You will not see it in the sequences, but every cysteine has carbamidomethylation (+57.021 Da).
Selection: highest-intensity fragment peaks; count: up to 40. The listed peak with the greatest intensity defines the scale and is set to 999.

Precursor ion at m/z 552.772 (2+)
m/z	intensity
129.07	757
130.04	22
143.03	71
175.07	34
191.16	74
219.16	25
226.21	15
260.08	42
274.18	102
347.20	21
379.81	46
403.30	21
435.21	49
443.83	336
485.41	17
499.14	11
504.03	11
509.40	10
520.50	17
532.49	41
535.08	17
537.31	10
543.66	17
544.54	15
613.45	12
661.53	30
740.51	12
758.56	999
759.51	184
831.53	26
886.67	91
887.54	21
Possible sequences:
- SMKPEEEVR (confident, 99%)
Modified residues: none
Formula: C45H77N13O17S
Monoisotopic mass: 1103.5281 Da
Explained intensity: 65%
Measured neutral mass: 1103.529 Da
Peaks accounted for: 175.07 [y1] | 191.16 [a2] | 219.16 [b2] | 274.18 [y2] | 347.20 [b3] | 379.81 [y6^2+] | 403.30 [y3] | 443.83 [y7^2+] | 532.49 [y4] | 661.53 [y5] | 758.56 [y6] | 759.51 [y6 iso1] | 831.53 [b7] | 886.67 [y7] | 887.54 [y7 iso1]

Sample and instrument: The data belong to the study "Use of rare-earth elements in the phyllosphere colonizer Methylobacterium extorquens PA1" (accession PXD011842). Organism: Methylorubrum extorquens PA1. The sample: strain: PA1; material: bacterial cells. Digestion enzyme: trypsin. Instrument: Orbitrap Fusion; fragmentation: HCD. The fragment scans are low resolution (about ±0.5 m/z).